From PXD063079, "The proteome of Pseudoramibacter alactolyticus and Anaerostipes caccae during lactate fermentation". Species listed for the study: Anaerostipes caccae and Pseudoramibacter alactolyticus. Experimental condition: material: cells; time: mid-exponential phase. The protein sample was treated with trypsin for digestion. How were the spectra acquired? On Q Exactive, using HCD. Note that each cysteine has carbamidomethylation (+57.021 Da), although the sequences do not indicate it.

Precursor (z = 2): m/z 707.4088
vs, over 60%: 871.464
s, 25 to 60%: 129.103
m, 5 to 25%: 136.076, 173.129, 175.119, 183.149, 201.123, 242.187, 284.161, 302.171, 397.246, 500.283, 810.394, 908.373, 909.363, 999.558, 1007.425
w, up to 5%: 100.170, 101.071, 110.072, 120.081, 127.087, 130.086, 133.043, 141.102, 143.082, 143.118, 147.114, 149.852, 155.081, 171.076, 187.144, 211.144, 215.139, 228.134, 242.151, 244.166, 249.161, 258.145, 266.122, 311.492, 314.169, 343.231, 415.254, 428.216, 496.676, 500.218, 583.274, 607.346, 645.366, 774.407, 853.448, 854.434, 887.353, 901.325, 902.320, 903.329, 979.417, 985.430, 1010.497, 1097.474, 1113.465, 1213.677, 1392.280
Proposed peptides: {"SITLKPEGTAGAIR": "firm, 99%"}
PTMs: none
Chemical formula: C61H108N18O20
Calculated mass: 1412.7987 Da
Explained intensity: 57%
Bonds covered: 7 of 13
From protein: Histidine--tRNA ligase (hisS, B0MCP9)
Ions assigned:
m/z 175.119: y1
m/z 645.366: y7
m/z 774.407: y8
m/z 871.464: y9
m/z 999.558: y10
m/z 500.283: y10(2+)
m/z 1213.677: y12
m/z 607.346: y12(2+)
m/z 201.123: b2
m/z 302.171: b3
m/z 415.254: b4
m/z 853.448: y9-H2O
m/z 854.434: y9-NH3
m/z 284.161: b3-H2O
m/z 397.246: b4-H2O
m/z 173.129: a2
m/z 187.144: int(IT-CO)
m/z 215.139: int(IT)
m/z 242.151: int(GAI)
m/z 242.187: int(LK)
m/z 343.231: int(TLK)